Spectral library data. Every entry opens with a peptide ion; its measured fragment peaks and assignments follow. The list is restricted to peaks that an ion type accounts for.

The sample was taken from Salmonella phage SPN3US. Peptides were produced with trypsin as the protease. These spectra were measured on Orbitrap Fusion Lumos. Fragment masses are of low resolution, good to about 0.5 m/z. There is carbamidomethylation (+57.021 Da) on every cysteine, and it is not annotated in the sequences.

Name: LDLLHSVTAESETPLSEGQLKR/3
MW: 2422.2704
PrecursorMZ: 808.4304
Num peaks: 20
110.15 49 imm(H)
157.12 22 y1-18
175.15 60 y1
229.18 21 b2
342.22 20 b3
514.45 79 y9^2
540.48 17 b10^2
592.38 17 b5
601.38 49 y5
730.38 24 y6
778.35 23 b7
817.43 62 y7
818.46 29 y7+i
930.50 35 y8
931.50 17 y8+i
950.49 23 b9
984.91 20 y18^2
1027.54 100 y9
1028.62 59 y9+i
1079.54 17 b10
Confidence: 0.99

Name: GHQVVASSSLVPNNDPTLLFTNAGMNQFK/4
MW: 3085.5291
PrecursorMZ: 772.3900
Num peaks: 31
120.19 92 imm(F)
129.18 35 y1-18
147.23 36 y1
294.35 37 y2
323.24 30 b3
340.29 44 b7^2
422.33 45 y3
521.32 58 b5
536.36 39 y4
574.37 25 b6-18
592.40 61 b6
593.36 31 b6+i
724.36 96 y6
725.42 53 y6+i
748.39 35 b8-18
766.41 24 b8
795.47 48 y7
796.43 29 y7+i
835.46 94 b9-18
853.44 44 b9
854.45 31 b9+i
909.47 49 y8
910.48 36 y8+i
938.58 23 a10
966.55 48 b10
1010.48 53 y9
1011.65 100 y18^2
1065.55 41 b11
1157.53 44 y10
1158.46 32 y10+i
1270.56 25 y11
Confidence: 0.99

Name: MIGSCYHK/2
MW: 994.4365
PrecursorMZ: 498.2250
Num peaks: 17
110.04 7 imm(H)
129.06 3 y1-18
147.15 4 y1
217.16 100 a2
245.16 10 b2
266.21 8 y2-18
284.18 17 y2 or b3-18
376.23 5 y6^2
432.76 4 y7^2
447.30 4 y3
489.45 2 parent-18^2
607.35 4 y4
733.34 10 y6-18
751.33 73 y6
752.33 8 y6+i
864.48 15 y7
865.40 1 y7+i
Confidence: 0.99

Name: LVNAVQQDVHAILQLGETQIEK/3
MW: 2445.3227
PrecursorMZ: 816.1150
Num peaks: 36
147.14 12 y1
185.14 100 a2
213.19 54 b2
258.19 9 y2-18
276.16 13 y2
313.21 8 b6^2
327.27 38 b3
389.25 11 y3
398.36 49 b4
399.24 5 b4+i
469.36 7 a5
497.43 11 b5
499.28 6 y4-18
517.36 11 y4
588.57 9 b11^2
618.47 10 y5
625.29 7 b6
740.43 6 y13^2
747.39 9 y6
778.50 11 y21^3
804.45 47 y7
805.62 11 y7+i
847.70 8 y15^2
911.96 10 y16^2
917.55 29 y8
918.47 17 y8+i
975.85 24 y17^2
1025.46 15 y18^2
1029.54 7 b19^2
1045.54 21 y9
1046.51 6 y9+i
1060.95 30 y19^2
1118.05 27 y20^2
1158.64 20 y10
1159.70 12 y10+i
1271.71 12 y11
Confidence: 0.99